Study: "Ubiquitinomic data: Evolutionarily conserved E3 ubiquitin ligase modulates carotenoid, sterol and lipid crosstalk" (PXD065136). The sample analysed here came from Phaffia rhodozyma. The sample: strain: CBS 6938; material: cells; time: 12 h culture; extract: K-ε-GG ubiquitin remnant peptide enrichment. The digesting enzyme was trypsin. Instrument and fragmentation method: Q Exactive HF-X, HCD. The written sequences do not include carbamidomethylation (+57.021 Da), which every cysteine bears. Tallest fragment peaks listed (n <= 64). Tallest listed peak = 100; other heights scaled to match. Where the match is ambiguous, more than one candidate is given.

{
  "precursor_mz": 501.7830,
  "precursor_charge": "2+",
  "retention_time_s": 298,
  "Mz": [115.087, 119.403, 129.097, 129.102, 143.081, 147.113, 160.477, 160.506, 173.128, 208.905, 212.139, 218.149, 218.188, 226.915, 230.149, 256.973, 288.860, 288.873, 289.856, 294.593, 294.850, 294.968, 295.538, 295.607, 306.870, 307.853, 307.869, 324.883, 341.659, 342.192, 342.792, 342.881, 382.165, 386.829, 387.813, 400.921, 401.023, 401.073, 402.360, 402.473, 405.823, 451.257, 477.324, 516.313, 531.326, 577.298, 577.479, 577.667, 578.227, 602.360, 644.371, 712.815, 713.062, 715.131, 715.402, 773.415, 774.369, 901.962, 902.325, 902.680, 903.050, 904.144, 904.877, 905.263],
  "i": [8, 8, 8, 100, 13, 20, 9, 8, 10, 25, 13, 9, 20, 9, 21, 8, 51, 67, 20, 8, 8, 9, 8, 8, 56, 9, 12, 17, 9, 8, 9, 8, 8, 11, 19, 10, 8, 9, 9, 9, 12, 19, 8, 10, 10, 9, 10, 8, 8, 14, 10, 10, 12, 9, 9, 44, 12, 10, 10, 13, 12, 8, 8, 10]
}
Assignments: {"y_1": 147.113, "y_2": 218.149, "y_5": 516.313, "y_6": 644.371, "y_7": 773.415, "y_8^2": 451.257, "b_2": 230.149, "y_1-H2O": 129.102, "b_2-H2O": 212.139}
Interpretation: TKEQVQAAK
Match probability: 0.99
Lower-ranked matches: none
Mass error: +0.9 ppm | Backbone bonds with an ion: 6 of 8 | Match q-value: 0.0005 | From protein: MICOS complex subunit (A0A0F7SKQ0) | Protein positions: 429-437 | Organism: Phaffia rhodozyma | Stretches of unproven order: V5-A7